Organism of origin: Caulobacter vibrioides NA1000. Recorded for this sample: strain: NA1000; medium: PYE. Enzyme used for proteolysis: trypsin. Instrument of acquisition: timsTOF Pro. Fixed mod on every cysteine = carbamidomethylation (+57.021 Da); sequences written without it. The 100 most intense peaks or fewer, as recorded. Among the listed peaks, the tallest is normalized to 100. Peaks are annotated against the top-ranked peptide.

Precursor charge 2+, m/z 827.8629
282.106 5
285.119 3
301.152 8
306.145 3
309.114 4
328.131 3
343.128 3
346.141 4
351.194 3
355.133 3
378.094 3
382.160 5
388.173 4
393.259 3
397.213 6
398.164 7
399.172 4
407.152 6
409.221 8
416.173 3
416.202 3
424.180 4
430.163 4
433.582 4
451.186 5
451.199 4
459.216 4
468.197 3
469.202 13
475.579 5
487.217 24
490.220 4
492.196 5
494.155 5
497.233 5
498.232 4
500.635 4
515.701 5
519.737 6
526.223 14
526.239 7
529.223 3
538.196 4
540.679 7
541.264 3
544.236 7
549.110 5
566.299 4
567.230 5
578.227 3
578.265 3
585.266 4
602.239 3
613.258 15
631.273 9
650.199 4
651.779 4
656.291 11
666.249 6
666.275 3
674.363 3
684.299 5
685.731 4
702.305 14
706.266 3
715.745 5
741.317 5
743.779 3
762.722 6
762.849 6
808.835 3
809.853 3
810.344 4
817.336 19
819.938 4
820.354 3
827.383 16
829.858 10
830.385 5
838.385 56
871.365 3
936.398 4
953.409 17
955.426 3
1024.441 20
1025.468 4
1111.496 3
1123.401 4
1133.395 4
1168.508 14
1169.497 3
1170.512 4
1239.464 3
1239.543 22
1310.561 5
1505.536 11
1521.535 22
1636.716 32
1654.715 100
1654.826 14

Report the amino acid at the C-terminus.
That is arginine (R).

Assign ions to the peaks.
1654.715: p, 838.385: y7, 487.217: b6, 1239.543: y12, 1024.441: y9, 817.336: b10, 953.409: y8, 613.258: b8-18, 1168.508: y11, 526.223: b7-18, 702.305: b9, 469.202: b6-18, 631.273: b8, 301.152: int. GTAA, 409.221: y3, 398.164: b5-18, 544.236: b7, 1310.561: y13, 684.299: b9-18, 936.398: y8-17, 416.173: b5, 306.145: int. AAY, 1111.496: y10, 468.197: y8-18^2

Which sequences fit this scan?
ADGTAAGSADPTCAAYR 0.99

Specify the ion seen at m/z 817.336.
The ion b10 accounts for m/z 817.336: the first 10 residues (ADGTAAGSAD), charge 1+.

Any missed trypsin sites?
No, none.

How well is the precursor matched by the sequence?
The computed m/z is 827.8599; the error is therefore +3.6 ppm.